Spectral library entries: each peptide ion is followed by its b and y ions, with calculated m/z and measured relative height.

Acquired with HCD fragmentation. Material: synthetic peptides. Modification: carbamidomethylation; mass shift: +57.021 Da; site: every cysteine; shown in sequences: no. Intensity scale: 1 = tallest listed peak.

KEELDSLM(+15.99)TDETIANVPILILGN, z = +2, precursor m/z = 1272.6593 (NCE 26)
133.061(0.03) <y1>|190.082(0.04) <y2>|258.145(0.01) <b2>|303.166(0.13) <y3>|387.187(0.01) <b3>|416.250(0.16) <y4>
500.271(0.03) <b4>|529.334(0.18) <y5>|615.298(0.08) <b5>|642.419(0.01) <y6>|702.330(0.02) <b6>|704.811(0.02) <b12^2>
739.471(1.00) <y7>|761.353(0.04) <b13^2>|796.872(0.06) <b14^2>|815.415(0.07) <b7>|838.540(0.08) <y8>|853.893(0.18) <b15^2>
903.427(0.76) <b16^2>|951.954(0.10) <b17^2>|952.583(0.04) <y9>|962.450(0.07) <b8>|1008.496(0.18) <b18^2>|1023.620(0.10) <y10>
1063.498(0.05) <b9>|1065.038(0.32) <b19^2>|1121.580(0.32) <b20^2>|1178.122(0.09) <b21^2>|1206.633(0.05) <b22^2>|1307.567(0.05) <b11>
1408.615(0.02) <b12>|1521.699(0.06) <b13>|1592.736(0.02) <b14>

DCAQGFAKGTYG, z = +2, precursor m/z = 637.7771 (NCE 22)
239.103(0.54) <y2>|276.065(0.63) <b2>|340.150(0.03) <y3>|347.102(0.36) <b3>|397.172(0.04) <y4>|464.730(0.03) <y9^2>
475.161(0.27) <b4>|500.248(0.06) <y10^2>|518.729(0.11) <b10^2>|525.267(0.20) <y5>|532.182(0.10) <b5>|580.264(0.05) <y11^2>
596.304(0.30) <y6>|600.261(0.17) <b11^2>|679.250(0.13) <b6>|743.372(0.17) <y7>|750.288(0.12) <b7>|800.394(1.00) <y8>
878.383(0.03) <b8>|928.452(0.40) <y9>|935.404(0.07) <b9>|999.489(0.57) <y10>|1036.452(0.67) <b10>

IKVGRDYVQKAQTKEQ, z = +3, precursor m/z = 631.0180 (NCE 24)
147.076(0.60) <y1>|242.186(0.28) <b2>|276.119(0.11) <y2>|341.255(0.05) <b3>|352.682(0.03) <y6^2>|404.214(0.06) <y3>
416.730(0.26) <y7^2>|466.272(0.15) <b8^2>|480.759(0.17) <y8^2>|505.262(0.20) <y4>|530.301(0.49) <b9^2>|594.348(0.82) <b10^2>
611.825(0.36) <y10^2>|629.867(0.73) <b11^2>|633.320(0.32) <y5>|669.404(0.17) <b6>|693.896(0.19) <b12^2>|704.357(0.64) <y6>
744.420(0.12) <b13^2>|775.900(0.20) <y13^2>|808.468(0.46) <b14^2>|825.434(1.00) <y14^2>|832.452(0.25) <y7>|872.989(0.57) <b15^2>
889.481(0.13) <y15^2>|931.536(0.17) <b8>|960.511(0.07) <y8>|1059.595(0.19) <b9>|1187.690(0.03) <b10>

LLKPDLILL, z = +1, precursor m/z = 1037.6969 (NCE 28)
227.175(0.05) <b2>|355.270(0.05) <b3>|452.323(0.03) <b4>|567.350(0.50) <b5>|680.434(0.59) <b6>|683.434(0.67) <y6>
793.518(1.00) <b7>|811.529(0.37) <y7>|906.602(0.72) <b8>|924.613(0.07) <y8>

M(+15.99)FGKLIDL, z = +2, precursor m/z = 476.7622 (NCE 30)
132.102(0.65) <y1>|247.129(1.00) <y2>|295.111(0.19) <b2>|297.159(0.02) <b5^2>|352.133(0.06) <b3>|353.701(0.02) <b6^2>
360.213(0.04) <y3>|411.215(0.25) <b7^2>|473.297(0.03) <y4>|480.228(0.14) <b4>|593.312(0.33) <b5>|601.392(0.06) <y5>
658.413(0.64) <y6>|706.396(0.35) <b6>|805.482(0.17) <y7>|821.423(0.35) <b7>